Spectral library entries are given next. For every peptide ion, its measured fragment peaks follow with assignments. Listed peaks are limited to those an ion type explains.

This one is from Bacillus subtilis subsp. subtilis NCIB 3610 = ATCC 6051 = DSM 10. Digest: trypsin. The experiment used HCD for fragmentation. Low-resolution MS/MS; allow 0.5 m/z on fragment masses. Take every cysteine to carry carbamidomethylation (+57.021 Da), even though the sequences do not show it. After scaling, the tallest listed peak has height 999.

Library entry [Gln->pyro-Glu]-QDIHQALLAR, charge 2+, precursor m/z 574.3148
246.2 [194] = y2
359.1 [246] = y3
404.8 [859] = y7^2
459.1 [83] = b4-H2O
461.4 [275] = y8^2
472.2 [282] = y4
477.2 [407] = b4
478.2 [94] = b4 isotope
543.3 [916] = y5
544.4 [173] = y5 isotope
565.8 [405] = p-H2O^2
605.2 [307] = b5
671.2 [999] = y6
672.3 [301] = y6 isotope
676.2 [212] = b6
789.3 [172] = b7
808.4 [194] = y7
Estimated confidence: high

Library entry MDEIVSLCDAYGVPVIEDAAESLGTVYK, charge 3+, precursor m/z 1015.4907
292.1 [297] = y2-H2O
310.2 [989] = y2
348.2 [229] = a3
376.1 [816] = b3
384.1 [241] = y7^2
391.2 [334] = y3-H2O
489.1 [344] = b4
510.2 [419] = y4
550.2 [251] = y5-NH3
567.3 [799] = y5
568.3 [237] = y5 isotope
588.1 [264] = b5
680.3 [301] = y6
767.2 [461] = y7
796.6 [999] = y15^2
896.5 [503] = y8
967.4 [448] = y9
1038.4 [359] = y10
1134.5 [243] = b10
1153.5 [511] = y11
1154.5 [469] = y11 isotope
Estimated confidence: high